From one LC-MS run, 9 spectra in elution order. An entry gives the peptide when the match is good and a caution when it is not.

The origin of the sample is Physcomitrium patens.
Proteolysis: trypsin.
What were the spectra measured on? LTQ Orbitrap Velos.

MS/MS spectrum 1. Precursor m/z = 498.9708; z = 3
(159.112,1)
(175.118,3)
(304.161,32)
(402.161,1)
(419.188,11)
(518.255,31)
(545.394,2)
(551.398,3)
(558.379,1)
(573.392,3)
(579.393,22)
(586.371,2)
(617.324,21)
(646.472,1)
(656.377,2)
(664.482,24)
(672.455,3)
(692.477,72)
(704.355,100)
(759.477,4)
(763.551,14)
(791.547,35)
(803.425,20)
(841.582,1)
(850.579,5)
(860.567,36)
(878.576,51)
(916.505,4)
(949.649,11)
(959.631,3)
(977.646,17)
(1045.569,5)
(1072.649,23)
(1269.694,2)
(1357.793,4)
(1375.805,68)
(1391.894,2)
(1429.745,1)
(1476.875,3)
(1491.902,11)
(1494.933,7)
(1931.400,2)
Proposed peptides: not identified

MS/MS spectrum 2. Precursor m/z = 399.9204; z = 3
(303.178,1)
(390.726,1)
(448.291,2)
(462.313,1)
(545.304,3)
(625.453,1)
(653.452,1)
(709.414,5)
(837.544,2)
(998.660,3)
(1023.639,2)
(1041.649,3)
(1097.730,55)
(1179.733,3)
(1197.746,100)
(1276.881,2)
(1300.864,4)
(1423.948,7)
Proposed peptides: unassigned

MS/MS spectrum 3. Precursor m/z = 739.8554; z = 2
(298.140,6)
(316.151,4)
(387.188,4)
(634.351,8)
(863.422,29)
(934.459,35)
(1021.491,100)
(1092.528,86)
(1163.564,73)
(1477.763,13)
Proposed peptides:
1. DSIAASANDATSTVR, probability 0.90
Share of listed intensity explained: 96% | Source protein: Uncharacterized protein (LOC112295354, A9RMS1) | Residues: 182-196
Peak assignments: b3-H2O = 298.14 | b3 = 316.15 | b4 = 387.19 | y6 = 634.35 | y8 = 863.42 | y9 = 934.46 | y10 = 1021.49 | y11 = 1092.53 | y12 = 1163.56

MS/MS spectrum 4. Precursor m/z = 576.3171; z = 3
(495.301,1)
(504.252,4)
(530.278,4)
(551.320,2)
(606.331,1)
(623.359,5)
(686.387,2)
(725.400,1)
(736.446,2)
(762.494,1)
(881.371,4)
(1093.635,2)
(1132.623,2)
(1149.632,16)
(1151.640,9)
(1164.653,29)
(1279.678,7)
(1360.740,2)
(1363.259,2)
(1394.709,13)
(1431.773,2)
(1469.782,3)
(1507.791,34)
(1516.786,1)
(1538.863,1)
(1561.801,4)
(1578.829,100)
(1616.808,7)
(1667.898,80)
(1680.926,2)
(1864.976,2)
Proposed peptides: unassigned

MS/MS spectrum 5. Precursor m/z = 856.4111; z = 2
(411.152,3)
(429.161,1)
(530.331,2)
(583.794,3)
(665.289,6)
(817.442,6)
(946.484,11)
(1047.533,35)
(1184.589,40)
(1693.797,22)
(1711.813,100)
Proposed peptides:
1. (pyro)-QESTVHTEATDEIIR, probability 0.90
Share of listed intensity explained: 90% | Source protein: phosphoenolpyruvate carboxylase (LOC112289779, A0A2K1JQ73) | Residues: 666-680
Peak assignments: b4-H2O = 411.15 | b4 = 429.16 | y4 = 530.33 | y10-H2O++ = 583.79 | b6 = 665.29 | y7 = 817.44 | y8 = 946.48 | y9 = 1047.53 | y10 = 1184.59 | precursor = 1711.81

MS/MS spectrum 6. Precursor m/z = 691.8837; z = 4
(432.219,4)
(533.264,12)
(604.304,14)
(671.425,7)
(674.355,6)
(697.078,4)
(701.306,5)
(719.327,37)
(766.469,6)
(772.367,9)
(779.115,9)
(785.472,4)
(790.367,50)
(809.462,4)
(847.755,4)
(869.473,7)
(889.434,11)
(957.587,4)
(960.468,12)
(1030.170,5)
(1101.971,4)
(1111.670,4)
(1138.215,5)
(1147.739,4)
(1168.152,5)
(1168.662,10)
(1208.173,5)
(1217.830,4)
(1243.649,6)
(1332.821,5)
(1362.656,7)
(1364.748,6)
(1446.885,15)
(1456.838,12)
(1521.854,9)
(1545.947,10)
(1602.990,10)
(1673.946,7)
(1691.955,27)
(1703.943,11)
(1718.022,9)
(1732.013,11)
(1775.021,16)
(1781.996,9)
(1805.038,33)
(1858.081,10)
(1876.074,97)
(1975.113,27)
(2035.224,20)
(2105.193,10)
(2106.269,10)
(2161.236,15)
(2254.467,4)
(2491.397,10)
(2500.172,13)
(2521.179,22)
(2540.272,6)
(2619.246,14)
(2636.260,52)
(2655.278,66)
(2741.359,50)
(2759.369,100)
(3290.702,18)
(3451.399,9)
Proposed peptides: unidentified

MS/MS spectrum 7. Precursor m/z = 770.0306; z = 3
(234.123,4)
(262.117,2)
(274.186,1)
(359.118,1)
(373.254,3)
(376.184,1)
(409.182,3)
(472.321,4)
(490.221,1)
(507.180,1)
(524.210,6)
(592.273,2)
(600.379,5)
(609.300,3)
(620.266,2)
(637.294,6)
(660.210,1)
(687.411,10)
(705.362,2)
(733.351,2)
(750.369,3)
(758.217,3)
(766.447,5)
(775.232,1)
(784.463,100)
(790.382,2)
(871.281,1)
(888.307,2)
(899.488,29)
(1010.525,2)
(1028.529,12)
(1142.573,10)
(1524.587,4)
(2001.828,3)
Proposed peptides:
1. NFFDLLGDDENEDPSQVVVR, probability 0.99
Share of listed intensity explained: 89%
Peak assignments: a2 = 234.12 | b2 = 262.12 | y2 = 274.19 | int DEN = 359.12 | y3 = 373.25 | int FDL = 376.18 | b3 = 409.18 | y4 = 472.32 | b4-NH3 = 507.18 | b4 = 524.21 | y5 = 600.38 | a5 = 609.30 | b5-NH3 = 620.27 | b5 = 637.29 | y6 = 687.41 | b6-NH3 = 733.35 | y7-H2O = 766.45 | y7 = 784.46 | y8 = 899.49 | y9-H2O = 1010.53 | y9 = 1028.53 | y10 = 1142.57

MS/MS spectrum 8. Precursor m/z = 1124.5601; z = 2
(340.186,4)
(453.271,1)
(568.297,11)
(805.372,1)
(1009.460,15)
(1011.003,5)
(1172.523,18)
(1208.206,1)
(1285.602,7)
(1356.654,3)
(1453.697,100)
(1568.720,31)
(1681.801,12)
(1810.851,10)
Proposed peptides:
1. NIPLELDPALYGFSEADLDR, probability 0.99
Share of listed intensity explained: 99% | Source protein: 2-oxoglutarate dehydrogenase, mitochondrial (LOC112275989, A0A2K1IIE6) | Residues: 170-189
Peak assignments: int PLE = 340.19 | int IPLE = 453.27 | int PLELD = 568.30 | y7 = 805.37 | y9 = 1009.46 | y18++ = 1011.00 | y10 = 1172.52 | y11 = 1285.60 | y12 = 1356.65 | y13 = 1453.70 | y14 = 1568.72 | y15 = 1681.80 | y16 = 1810.85

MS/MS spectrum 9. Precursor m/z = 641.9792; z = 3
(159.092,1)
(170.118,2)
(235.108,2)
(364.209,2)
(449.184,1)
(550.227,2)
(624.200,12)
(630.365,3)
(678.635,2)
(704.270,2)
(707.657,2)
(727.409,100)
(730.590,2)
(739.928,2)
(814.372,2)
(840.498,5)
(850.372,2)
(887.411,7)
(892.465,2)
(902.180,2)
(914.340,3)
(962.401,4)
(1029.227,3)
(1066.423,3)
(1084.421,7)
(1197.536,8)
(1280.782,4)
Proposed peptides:
1. DFWTFDSNALPNDLIR, probability 0.90
Share of listed intensity explained: 73% | Source protein: Lipoxygenase (LOC112292633, A9U1H4) | Residues: 657-672
Peak assignments: Imm-W = 159.09 | a2 = 235.11 | y6++ = 364.21 | b3 = 449.18 | b4 = 550.23 | y5 = 630.37 | y6 = 727.41 | y7 = 840.50 | b9-H2O = 1066.42 | b9 = 1084.42 | b10 = 1197.54